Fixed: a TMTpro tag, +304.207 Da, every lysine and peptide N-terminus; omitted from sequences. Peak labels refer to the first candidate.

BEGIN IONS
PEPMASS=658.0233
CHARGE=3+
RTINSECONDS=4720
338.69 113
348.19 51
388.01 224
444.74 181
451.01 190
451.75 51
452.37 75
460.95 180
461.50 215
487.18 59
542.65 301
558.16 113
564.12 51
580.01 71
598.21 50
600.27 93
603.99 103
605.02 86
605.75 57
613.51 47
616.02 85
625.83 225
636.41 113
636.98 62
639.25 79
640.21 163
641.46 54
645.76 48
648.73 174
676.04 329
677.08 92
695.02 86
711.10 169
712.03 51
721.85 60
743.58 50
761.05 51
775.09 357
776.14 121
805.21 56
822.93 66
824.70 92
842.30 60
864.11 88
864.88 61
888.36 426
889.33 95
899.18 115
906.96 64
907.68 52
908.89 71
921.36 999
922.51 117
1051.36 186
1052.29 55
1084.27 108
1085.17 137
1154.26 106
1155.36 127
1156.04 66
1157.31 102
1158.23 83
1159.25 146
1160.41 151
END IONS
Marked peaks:
338.69 b4(2+)
348.19 y6(2+)
444.74 b6(2+)
461.50 y8(2+)
487.18 y4
542.65 y9(2+)
558.16 y5
639.25 b9(2+)
648.73 y11(2+)
676.04 b4
677.08 b4 isotope
775.09 b5
776.14 b5 isotope
888.36 b6
889.33 b6 isotope
899.18 b14(2+)
921.36 y8
922.51 y8 isotope
1051.36 b7
1052.29 b7 isotope
1084.27 y9
Best candidate: GANEVLYPEHAQALR (confidence 99%)
Elemental formula: C81[13C]7H139N23[15N]2O26 | Monoisotopic mass: 1971.0499 Da | Bond coverage: 8 of 14

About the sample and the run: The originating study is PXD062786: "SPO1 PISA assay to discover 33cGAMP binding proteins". Sample organism: Bacillus phage SPO1. Conditions of this sample: material: phage-infected cell lysate; extract: soluble protein after heat treatment (PISA); multiplexed conditions: buffer control, 3′3′-cGAMP 200 µM, 3′3′-cGG 200 µM; heat gradient 48–58 °C. Digest: trypsin. Mass spectrometer Orbitrap Eclipse, fragmentation CID. Fragments were measured at unit resolution, so match them within 0.5 m/z.